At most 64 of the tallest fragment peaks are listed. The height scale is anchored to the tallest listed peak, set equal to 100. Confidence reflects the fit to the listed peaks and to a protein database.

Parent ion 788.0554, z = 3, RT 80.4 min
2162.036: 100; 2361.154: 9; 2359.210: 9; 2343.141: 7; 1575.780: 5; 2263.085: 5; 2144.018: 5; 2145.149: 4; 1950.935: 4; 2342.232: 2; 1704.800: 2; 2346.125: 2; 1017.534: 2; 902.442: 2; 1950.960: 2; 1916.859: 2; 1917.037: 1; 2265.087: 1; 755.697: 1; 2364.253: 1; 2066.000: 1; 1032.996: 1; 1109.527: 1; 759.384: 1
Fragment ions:
| m/z | ion |
|---|---|
| 902.442 | y16++ |
| 1032.996 | y18++ |
| 1704.800 | y15+ |
| 1950.935 | y17+ |
| 2144.018 | y19-H2O+ |
| 2162.036 | y19+ |
| 2263.085 | y20+ |
Putative peptide: VTPNFVQDGVHNFFNN(deam)LGDVK (unlikely); VTPNFVQDGVHN(deam)FFNNLGDVK (unlikely); VTPNFVQDGVHNFFN(deam)NLGDVK (unlikely)

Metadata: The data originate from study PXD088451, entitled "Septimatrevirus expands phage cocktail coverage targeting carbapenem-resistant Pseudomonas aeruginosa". Septimatrevirus and Pbunavirus phages were isolated and characterized for host range against carbapenem-resistant Pseudomonas aeruginosa, cytotoxicity and cocktail stability. Proteomics was used to characterize a purified phage preparation (virion proteins); a single run is deposited. The enzyme used for digestion was trypsin. The data come from timsTOF HT.